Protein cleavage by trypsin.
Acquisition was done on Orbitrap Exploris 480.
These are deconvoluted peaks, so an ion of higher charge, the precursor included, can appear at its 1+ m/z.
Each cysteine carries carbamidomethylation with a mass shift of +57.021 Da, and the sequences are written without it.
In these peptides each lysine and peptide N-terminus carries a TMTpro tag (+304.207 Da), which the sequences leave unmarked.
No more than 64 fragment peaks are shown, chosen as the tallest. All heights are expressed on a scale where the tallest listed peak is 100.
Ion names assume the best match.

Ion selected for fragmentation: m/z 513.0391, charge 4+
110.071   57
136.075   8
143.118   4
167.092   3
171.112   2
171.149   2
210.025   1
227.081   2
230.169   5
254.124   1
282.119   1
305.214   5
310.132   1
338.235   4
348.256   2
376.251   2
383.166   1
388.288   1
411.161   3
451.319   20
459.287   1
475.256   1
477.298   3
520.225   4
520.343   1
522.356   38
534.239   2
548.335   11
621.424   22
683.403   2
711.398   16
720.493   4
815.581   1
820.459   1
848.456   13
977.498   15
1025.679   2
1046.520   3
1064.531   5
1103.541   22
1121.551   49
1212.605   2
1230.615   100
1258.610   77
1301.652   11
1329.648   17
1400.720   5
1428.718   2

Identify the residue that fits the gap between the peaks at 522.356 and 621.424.
The gap is 99.068, which matches valine (V), residue mass 99.068.

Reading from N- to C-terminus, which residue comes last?
K, that is, lysine.

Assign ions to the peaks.
451.319 (y(1) +K); 522.356 (y(2) +A); 621.424 (y(3) +V); 720.493 (y(4) +V); 376.251 (b(1) +A); 477.298 (b(2) +T); 548.335 (b(3) +A); 711.398 (b(4) +Y); 848.456 (b(5) +H); 977.498 (b(6) +E); 1064.531 (b(7) +S); 1121.551 (b(8) +G); 1258.610 (b(9) +H); 1329.648 (b(10) +A); 1428.718 (b(11) +V); 459.287 (b(2)-H2O); 1046.520 (b(7)-H2O); 1103.541 (b(8)-H2O); 348.256 (a(1)); 520.343 (a(3)); 683.403 (a(4)); 820.459 (a(5)); 1230.615 (a(9)); 1301.652 (a(10)); 1400.720 (a(11)); 143.118 (internal AV-CO); 171.112 (internal AV); 282.119 (internal SGH); 411.161 (internal HESG); 110.071 (Imm-H); 136.075 (Imm-Y); 305.214 (whole tag)

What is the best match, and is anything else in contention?
ATAYHESGHAVVAK
Chance of being right: 99%

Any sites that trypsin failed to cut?
The peptide contains none.

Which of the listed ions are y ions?
y1, y2, y3 and y4.

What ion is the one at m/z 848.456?
The identity of the m/z 848.456 peak is b(5): the first 5 residues (ATAYH), charge 1+.